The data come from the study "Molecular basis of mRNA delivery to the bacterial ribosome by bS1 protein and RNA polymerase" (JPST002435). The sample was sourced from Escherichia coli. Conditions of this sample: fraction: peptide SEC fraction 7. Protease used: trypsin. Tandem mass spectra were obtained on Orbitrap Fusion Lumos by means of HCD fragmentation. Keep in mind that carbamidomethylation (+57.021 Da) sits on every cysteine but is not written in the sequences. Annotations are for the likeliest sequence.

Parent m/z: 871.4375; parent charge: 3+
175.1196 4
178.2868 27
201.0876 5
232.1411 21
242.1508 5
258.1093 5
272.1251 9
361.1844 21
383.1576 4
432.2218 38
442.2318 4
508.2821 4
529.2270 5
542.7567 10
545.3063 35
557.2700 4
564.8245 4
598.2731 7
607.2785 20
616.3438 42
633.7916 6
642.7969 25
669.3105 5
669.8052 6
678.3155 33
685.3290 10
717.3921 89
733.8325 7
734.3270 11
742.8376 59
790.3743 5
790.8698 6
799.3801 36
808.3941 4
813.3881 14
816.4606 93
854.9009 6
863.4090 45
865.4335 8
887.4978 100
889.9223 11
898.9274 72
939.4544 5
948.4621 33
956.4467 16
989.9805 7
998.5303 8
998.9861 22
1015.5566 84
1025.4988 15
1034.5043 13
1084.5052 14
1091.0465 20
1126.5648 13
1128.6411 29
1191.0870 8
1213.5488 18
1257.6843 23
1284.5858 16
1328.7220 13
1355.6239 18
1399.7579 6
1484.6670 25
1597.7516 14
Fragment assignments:
175.1196 y1
201.0876 int. EA
232.1411 y2
242.1508 int. LQ
258.1093 int. QE
272.1251 int. QE[Methyl]
361.1844 y3
432.2218 y4
442.2318 int. AELQ
508.2821 y10^2
529.2270 int. QE[Methyl]QE
542.7567 b8^2
545.3063 y5
557.2700 b4
564.8245 y11^2
598.2731 b9-H2O^2
607.2785 b9^2
616.3438 y6
633.7916 b10-H2O^2
642.7969 b10^2
669.3105 b11-H2O^2
669.8052 b11-NH3^2
678.3155 b11^2
685.3290 b5
717.3921 y7
733.8325 b12-H2O^2
734.3270 b12-NH3^2
742.8376 b12^2
790.3743 b13-H2O^2
790.8698 b13-NH3^2
799.3801 b13^2
813.3881 b6
816.4606 y8
854.9009 b14-NH3^2
863.4090 b14^2
865.4335 precursor-H2O^3
887.4978 y9
889.9223 b15-H2O^2
898.9274 b15^2
939.4544 b16-H2O^2
948.4621 b16^2
956.4467 b7
989.9805 b17-H2O^2
998.5303 y10-NH3
998.9861 b17^2
1015.5566 y10
1025.4988 b18-H2O^2
1034.5043 b18^2
1084.5052 b8
1091.0465 b19^2
1126.5648 b20^2
1128.6411 y11
1191.0870 b21^2
1213.5488 b9
1257.6843 y12
1284.5858 b10
1328.7220 y13
1355.6239 b11
1399.7579 y14
1484.6670 b12
1597.7516 b13
Best candidate: ERQE[Methyl]QQE[Methyl]QEAAELQAVTAIAEGR (prob. 35%) or E[Methyl]RQEQQE[Methyl]QEAAELQAVTAIAEGR (prob. 35%) or ER[Methyl]QEQQE[Methyl]QEAAELQAVTAIAEGR (prob. 20%)
Too few site-determining ions to place the modification firmly.
Protein match: DNA-directed RNA polymerase subunit omega (rpoZ, P0A802) | Position in protein: 68-90